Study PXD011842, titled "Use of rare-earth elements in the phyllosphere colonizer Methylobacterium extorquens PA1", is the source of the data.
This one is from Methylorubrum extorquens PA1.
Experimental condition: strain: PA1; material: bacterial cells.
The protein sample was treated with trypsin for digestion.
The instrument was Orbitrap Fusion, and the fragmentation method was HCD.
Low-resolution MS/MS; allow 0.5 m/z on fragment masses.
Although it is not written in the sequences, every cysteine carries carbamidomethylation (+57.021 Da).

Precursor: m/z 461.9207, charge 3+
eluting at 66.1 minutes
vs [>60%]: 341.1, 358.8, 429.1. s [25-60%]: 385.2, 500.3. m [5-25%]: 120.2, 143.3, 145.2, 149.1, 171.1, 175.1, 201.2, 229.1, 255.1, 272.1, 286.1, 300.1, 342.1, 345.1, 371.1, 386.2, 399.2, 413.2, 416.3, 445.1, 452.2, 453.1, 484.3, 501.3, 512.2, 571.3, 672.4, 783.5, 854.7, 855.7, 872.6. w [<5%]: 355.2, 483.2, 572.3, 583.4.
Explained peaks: y1 +R 175.1; y2 +P 272.1; y3 +I 385.2; y4 +D 500.3; y5 +A 571.3; y6 +T 672.4; y8 +AE 872.6; b2 +VA 171.1; b3 +D 286.1; b4 +I 399.2; b5 +I 512.2; b6 +A 583.4; y2-17 255.1; a5 or y9-18^2 484.3; y3 iso1 386.2; y4 iso1 501.3; y5 iso1 572.3
Rank 1: VADIIAETADIPR 99%
Modified residues: none
Molecular formula: C60H102N16O21
Precursor mass error: -0.2 ppm
Share of listed intensity explained: 38%
Organism: Methylorubrum extorquens